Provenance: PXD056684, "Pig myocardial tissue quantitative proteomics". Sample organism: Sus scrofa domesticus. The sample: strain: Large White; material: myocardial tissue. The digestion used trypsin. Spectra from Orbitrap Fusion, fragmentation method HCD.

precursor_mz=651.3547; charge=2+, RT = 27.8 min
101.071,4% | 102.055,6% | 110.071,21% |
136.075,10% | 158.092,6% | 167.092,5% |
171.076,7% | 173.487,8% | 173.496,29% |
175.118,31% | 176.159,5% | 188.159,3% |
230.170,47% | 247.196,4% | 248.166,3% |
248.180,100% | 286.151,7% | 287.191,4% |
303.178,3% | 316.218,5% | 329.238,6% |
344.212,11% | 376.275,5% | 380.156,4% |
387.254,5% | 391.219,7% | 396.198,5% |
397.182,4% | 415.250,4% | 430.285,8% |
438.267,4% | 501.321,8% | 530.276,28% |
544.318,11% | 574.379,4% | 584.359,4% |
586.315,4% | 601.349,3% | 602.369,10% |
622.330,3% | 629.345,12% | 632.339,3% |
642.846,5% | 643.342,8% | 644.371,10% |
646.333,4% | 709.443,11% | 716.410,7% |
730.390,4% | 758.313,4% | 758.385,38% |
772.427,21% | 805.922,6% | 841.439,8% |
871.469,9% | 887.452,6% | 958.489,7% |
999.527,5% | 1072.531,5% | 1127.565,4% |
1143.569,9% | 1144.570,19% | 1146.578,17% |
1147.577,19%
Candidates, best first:
#1 [TMT6plex]-NADVELQQR	0.99
Modified residues: a TMT 6/10/11-plex tag on the N-terminus | Elemental formula: C51[13C]4H93N16[15N]O19 | Backbone bonds with an ion: 8 of 8 | Neutral mass: 1300.695 Da | Order not fixed by the main ion series: none
What each peak is:
intact tag: 230.170
b5: 758.385
y1: 175.118
b3: 530.276
y6: 772.427
b4: 629.345
y4: 544.318
b1: 344.212
b6: 871.469
y8: 958.489
y2-NH3: 286.151
y1-NH3: 158.092
y7: 887.452
Imm-E: 102.055
a2: 387.254
b7: 999.527
a1: 316.218
Imm-Q: 101.071
a5: 730.390
b2: 415.250
y2: 303.178
a4: 601.349